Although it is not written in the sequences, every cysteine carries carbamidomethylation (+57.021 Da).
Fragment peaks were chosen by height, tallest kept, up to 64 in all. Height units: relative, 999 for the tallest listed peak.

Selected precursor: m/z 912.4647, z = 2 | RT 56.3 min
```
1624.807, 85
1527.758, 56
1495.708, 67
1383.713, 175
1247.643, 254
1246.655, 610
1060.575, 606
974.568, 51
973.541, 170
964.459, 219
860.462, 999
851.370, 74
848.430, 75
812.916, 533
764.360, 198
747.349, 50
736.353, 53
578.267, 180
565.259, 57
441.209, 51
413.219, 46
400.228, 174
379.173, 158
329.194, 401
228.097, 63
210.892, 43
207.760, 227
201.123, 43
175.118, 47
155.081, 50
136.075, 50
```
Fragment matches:
175.118 → y_1 +R
329.194 → y_3 +PG
400.228 → y_4 +A
860.462 → y_8
973.541 → y_9 +L
1060.575 → y_10 +S
1246.655 → y_11 +W
1383.713 → y_12 +H
1527.758 → y_14 +GS
1624.807 → y_15 +P
812.916 → y_15++
848.430 → y_16++ +A
441.209 → b_6
578.267 → b_7 +H
851.370 → b_9 +WS
964.459 → b_10 +L
1495.708 → b_15
155.081 → internal-PG
201.123 → internal-SL
379.173 → internal-PGSH
136.075 → immonium Y
Possible identities: {"GAAPGSHWSLPYSLAPGR": 0.99}
Modified residues: none
Mass error: +1.9 ppm
Share of listed intensity explained: 82%
Backbone bonds with an ion: 11 of 17
Source protein: Protein kintoun (DNAAF2, Q9NVR5)
Residues: 112-129
Neutral mass: 1822.915 Da

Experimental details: The sample was taken from Homo sapiens. Digestion was done with trypsin. Setup: Q Exactive HF, HCD.